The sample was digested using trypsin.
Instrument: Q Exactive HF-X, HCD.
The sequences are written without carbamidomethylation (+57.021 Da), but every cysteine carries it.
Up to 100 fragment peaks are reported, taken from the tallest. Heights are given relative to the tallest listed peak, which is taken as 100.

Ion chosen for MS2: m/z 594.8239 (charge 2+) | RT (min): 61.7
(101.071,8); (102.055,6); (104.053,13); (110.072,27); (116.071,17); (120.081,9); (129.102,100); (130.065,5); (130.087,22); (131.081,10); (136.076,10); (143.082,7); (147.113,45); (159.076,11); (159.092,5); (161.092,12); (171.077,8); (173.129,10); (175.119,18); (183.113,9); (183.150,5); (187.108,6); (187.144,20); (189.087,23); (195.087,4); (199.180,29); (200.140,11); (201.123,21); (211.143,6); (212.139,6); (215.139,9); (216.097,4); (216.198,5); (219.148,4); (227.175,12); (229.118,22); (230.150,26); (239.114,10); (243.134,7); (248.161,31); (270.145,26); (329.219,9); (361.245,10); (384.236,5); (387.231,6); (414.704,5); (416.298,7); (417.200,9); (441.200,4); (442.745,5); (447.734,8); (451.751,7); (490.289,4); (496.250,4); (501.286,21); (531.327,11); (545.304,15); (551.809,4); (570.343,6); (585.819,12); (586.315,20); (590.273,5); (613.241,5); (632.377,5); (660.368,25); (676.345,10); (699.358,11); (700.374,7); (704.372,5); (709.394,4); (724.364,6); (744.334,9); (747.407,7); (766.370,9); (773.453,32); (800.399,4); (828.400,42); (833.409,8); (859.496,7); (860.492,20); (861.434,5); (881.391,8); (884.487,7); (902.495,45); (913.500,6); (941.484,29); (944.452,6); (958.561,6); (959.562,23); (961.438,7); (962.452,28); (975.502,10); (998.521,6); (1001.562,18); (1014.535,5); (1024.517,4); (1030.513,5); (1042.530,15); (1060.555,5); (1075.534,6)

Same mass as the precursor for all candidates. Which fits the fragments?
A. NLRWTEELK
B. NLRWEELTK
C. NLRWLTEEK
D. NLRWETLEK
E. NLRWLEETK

B
Matching b and y ions: 4 for A, 10 for B, 4 for C, 7 for D and 5 for E.

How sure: 99%
Assignments:
129.102,y1-H2O
147.113,y1
828.400,b6
248.161,y2
941.484,b7
230.150,y2-H2O
130.087,y1-NH3
586.315,prec-NH3++
1042.530,b8
585.819,prec-H2O++
200.140,a2
699.358,b5
361.245,y3
102.055,immonium E
384.236,b3
159.092,immonium W
414.704,b6++
1014.535,a8
490.289,y4
1024.517,b8-H2O